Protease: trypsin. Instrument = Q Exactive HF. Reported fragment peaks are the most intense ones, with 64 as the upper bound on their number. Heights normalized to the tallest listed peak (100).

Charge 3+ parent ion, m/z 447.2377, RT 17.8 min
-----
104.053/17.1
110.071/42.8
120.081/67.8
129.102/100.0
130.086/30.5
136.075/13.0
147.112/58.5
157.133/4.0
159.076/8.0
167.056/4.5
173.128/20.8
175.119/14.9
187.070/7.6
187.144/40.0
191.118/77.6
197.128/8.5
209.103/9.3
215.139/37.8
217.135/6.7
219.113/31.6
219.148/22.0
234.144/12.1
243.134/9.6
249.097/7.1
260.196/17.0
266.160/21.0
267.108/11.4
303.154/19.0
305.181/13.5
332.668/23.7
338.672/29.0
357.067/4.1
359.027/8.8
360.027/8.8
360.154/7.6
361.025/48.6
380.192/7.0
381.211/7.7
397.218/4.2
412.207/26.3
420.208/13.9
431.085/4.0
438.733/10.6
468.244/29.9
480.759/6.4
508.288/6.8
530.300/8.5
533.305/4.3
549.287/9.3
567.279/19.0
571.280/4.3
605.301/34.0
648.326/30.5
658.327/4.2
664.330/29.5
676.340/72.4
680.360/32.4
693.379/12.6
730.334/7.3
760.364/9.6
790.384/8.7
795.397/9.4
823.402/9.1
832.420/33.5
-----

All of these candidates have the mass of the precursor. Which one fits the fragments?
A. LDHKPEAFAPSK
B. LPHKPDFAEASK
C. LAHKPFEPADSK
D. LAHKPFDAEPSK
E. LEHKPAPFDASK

Final answer: E, LEHKPAPFDASK. b and y ions matched to peaks: 2 for A, 3 for B, 3 for C, 2 for D and 13 for E.

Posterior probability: 99%
Peak annotations:
* 110.071 = immonium H
* 120.081 = immonium F
* 129.102 = y1-H2O
* 130.086 = y1-NH3
* 147.112 = y1
* 215.139 = a2
* 234.144 = y2
* 243.134 = b2
* 305.181 = y3
* 332.668 = y6 2+
* 360.154 = int(PFD)
* 380.192 = b3
* 420.208 = y4
* 480.759 = y9 2+
* 508.288 = b4
* 549.287 = y10 2+
* 567.279 = y5
* 605.301 = y11-NH3 2+
* 664.330 = y6
* 832.420 = y8